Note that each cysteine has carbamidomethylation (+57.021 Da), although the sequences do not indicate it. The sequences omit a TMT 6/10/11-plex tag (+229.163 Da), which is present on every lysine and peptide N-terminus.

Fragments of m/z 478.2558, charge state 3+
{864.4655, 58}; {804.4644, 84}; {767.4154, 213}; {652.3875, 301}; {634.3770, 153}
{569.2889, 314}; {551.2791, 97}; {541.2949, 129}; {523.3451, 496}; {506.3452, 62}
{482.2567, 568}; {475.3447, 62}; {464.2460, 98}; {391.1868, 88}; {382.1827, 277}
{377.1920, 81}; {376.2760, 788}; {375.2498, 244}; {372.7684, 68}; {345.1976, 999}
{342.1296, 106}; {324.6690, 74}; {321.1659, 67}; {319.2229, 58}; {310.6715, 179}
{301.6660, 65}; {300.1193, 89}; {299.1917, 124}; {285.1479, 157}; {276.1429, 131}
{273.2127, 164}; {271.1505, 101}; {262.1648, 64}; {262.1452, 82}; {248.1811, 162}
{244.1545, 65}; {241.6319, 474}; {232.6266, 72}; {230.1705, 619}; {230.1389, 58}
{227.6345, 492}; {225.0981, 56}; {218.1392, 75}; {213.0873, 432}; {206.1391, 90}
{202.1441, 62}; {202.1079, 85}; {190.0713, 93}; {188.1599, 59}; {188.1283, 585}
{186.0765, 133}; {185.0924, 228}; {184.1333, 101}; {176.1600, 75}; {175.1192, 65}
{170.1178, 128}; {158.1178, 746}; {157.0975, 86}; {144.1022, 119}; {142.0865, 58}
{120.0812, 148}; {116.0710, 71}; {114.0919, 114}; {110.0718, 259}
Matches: {"N(deam)HSPDEFK": 0.99}
Elemental formula: C58[13C]8H99N13[15N]2O20 | Calculated monoisotopic mass: 1431.7400 Da | Error: +3.9 ppm | Share of listed intensity explained: 60% | Bond coverage: 7 of 7 | From protein: Enoyl-[acyl-carrier-protein] reductase, mitochondrial (Mecr, Q9DCS3) | Neutral mass: 1431.746 Da
Fragment assignments: H immonium (110.07); F immonium (120.08); int SP-28 (157.10); int SP (185.09); int PD (213.09); int HS (225.10); cleaved tag (230.17); b2-18^2 (232.63); b2^2 (241.63); b3-18^2 (276.14); b3^2 (285.15); int SPD (300.12); b4-18^2 (324.67); int PDE (342.13); b1 (345.20); y1 (376.28); b5-18^2 (382.18); b5^2 (391.19); b2-18 (464.25); b2 (482.26); y2 (523.35); a3 (541.29); b3-18 (551.28); b3 (569.29); y3-18 (634.38); y3 (652.39); y4 (767.42); y5 (864.47)

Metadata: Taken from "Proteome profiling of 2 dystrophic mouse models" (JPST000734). The sample derives from Mus musculus. The sample: strain: C57BL/6 background; material: tibialis anterior muscle; health: mixed: healthy and Duchenne muscular dystrophy models; multiplexed genotypes: wild type, mdx, mdx52 (3 mice each); fraction: IEF fraction 39. Protein cleavage by trypsin. Instrument = Q Exactive; fragmentation = HCD.